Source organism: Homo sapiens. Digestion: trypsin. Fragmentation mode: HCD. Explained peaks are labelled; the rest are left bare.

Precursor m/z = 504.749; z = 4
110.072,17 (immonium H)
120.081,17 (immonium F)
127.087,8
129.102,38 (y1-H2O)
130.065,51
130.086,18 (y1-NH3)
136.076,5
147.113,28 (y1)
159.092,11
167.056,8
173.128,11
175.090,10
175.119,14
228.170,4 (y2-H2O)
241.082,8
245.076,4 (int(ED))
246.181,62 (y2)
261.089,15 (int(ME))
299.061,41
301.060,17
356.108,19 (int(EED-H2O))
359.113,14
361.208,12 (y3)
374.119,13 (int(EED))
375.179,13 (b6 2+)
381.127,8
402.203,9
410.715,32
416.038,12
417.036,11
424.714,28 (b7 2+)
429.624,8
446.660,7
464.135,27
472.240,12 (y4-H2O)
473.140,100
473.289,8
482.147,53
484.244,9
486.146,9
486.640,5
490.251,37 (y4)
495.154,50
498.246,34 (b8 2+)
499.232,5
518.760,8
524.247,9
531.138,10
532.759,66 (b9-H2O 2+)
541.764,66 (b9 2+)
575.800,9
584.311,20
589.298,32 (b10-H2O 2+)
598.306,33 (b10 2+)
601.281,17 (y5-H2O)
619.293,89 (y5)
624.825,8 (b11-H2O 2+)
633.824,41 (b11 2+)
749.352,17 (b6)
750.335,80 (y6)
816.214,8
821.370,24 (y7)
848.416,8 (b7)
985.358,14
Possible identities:
- KMSHQHVFSLAMEEDVK (prob. 99%)
Monoisotopic mass: 2014.9605 Da | Protein: Zinc finger protein 704 (ZNF704, Q6ZNC4) | Taxon: Homo sapiens | Precursor neutral mass: 2014.967 Da